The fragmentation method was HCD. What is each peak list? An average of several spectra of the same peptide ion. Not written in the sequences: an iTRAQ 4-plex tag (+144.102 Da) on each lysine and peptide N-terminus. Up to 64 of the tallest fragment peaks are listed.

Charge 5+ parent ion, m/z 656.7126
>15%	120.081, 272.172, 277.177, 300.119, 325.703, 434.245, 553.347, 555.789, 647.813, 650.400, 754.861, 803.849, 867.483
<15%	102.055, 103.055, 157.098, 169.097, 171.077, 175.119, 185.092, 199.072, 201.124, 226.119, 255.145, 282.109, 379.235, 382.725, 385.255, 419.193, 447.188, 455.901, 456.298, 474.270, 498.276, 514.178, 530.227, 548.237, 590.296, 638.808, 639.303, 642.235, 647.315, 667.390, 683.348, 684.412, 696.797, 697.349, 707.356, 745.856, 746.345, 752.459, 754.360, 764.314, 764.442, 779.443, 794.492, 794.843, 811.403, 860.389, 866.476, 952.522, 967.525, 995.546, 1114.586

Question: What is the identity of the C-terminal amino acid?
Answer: Arginine, i.e. R.

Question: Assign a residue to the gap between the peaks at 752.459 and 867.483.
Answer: The observed gap, 115.024, agrees with the residue mass of aspartate (D), 115.027.

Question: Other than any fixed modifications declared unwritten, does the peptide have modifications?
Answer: Yes, it is modified: phosphorylation on S8.

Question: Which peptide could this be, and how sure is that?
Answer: KTSFDQDS[Phospho]DVDIFPSDFTSEPPALPR
Certainty: 99%

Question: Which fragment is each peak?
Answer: 102.055 [imm E]; 120.081 [imm F]; 157.098 [PS-CO internal]; 169.097 [PA internal]; 175.119 [y1]; 185.092 [PS internal]; 255.145 [y2-NH3]; 272.172 [y2]; 277.177 [y5++]; 282.109 [PSD-H2O internal]; 300.119 [PSD internal]; 325.703 [y6++]; 379.235 [PPAL internal]; 385.255 [y3]; 434.245 [b5++]; 447.188 [FPSD internal]; 456.298 [y4]; 498.276 [b6++]; 548.237 [PSDFT internal]; 553.347 [y5]; 555.789 [b7++]; 590.296 [b8-H3PO4++]; 647.813 [b9-H3PO4++]; 650.400 [y6]; 696.797 [b9++]; 697.349 [b10-H3PO4++]; 707.356 [y13++]; 752.459 [b4]; 754.861 [b11-H3PO4++]; 779.443 [y7]; 794.843 [b11-H2O++]; 803.849 [b11++]; 811.403 [b12-H3PO4++]; 860.389 [b12++]; 866.476 [y8]; 867.483 [b5]; 967.525 [y9]; 995.546 [b6]; 1114.586 [y10]

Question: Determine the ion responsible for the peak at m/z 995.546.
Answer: The peak at m/z 995.546 is the ion b6, which here means the first 6 residues (KTSFDQ), charge 1+.